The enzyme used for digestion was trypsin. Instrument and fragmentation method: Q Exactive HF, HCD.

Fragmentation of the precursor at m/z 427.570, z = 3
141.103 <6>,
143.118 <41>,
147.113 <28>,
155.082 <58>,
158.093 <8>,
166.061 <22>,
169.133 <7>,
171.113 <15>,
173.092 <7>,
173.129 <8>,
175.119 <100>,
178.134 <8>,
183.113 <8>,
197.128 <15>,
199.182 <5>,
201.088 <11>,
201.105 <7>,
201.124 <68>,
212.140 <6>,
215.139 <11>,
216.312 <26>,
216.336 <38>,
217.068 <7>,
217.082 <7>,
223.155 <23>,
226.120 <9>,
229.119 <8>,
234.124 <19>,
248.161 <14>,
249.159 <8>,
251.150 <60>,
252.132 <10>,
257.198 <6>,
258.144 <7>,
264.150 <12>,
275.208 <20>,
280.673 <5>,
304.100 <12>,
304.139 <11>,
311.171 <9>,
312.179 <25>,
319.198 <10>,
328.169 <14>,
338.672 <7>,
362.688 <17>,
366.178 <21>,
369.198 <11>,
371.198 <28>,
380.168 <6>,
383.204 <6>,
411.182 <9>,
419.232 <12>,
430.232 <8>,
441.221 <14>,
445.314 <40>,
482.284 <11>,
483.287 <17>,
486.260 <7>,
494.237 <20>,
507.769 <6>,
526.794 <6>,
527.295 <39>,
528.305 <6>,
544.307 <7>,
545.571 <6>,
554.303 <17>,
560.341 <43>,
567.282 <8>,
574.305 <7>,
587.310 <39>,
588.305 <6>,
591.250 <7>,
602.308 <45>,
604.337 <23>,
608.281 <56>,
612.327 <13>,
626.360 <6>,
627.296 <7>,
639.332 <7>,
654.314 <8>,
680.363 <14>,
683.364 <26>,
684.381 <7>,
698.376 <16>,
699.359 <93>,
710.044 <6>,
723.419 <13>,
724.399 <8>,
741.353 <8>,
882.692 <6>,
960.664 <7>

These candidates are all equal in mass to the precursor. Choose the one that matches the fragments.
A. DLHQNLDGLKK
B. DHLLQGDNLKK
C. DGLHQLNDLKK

Choice A (DLHQNLDGLKK). b and y ions matched: 10 for A, 3 for B and 2 for C.

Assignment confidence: 0.99
Identified fragments: y1 at 147.113, a2 at 201.124, b2 at 229.119, y2-18 at 257.198, y2 at 275.208, y5^2 at 280.673, b3 at 366.178, int HQN at 380.168, y4 at 445.314, b4 at 494.237, y9^2 at 526.794, y5 at 560.341, b5-17 at 591.250, b5 at 608.281